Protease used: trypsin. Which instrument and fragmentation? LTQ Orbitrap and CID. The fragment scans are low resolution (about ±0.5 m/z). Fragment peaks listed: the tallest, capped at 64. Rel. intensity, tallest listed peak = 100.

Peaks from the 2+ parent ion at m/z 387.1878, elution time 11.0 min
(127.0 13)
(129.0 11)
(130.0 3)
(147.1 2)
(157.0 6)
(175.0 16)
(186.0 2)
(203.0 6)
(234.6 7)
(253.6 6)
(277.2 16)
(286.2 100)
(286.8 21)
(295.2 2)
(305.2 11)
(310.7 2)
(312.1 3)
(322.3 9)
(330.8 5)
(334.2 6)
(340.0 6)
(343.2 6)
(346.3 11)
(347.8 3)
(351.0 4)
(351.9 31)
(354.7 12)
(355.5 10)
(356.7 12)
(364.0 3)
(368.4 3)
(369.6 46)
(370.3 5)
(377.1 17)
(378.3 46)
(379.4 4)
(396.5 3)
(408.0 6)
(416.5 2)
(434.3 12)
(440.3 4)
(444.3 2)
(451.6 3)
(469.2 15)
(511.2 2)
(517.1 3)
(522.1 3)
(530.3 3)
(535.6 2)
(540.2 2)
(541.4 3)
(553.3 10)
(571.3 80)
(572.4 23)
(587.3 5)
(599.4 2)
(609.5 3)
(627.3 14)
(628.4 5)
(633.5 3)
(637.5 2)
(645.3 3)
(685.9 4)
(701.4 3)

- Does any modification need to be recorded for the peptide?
  No.

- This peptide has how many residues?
  7 residues in total.

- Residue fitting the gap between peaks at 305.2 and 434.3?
  Peak-to-peak difference 129.1; matches glutamate (E), residue mass 129.0.

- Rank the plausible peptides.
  {"AMHEASK": "confident, 99%"}

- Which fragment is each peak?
  147.1 y1; 175.0 a2; 277.2 y5-H2O++; 286.2 y5++; 305.2 y3; 312.1 a3; 322.3 b3-H2O; 351.9 y6++; 378.3 precursor-H2O++; 434.3 y4; 469.2 b4; 540.2 b5; 553.3 y5-H2O; 571.3 y5; 572.4 y5 isotope; 627.3 b6; 628.4 b6 isotope

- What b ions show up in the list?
  b4, b5 and b6.

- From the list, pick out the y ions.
  y1, y3, y4, y5 and y6.

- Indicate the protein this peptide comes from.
  Myc box-dependent-interacting protein 1 (BIN1, O00499), residues 74 to 80.

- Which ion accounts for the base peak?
  m/z 286.2, ion y5++, the last 5 residues (HEASK), charge 2+.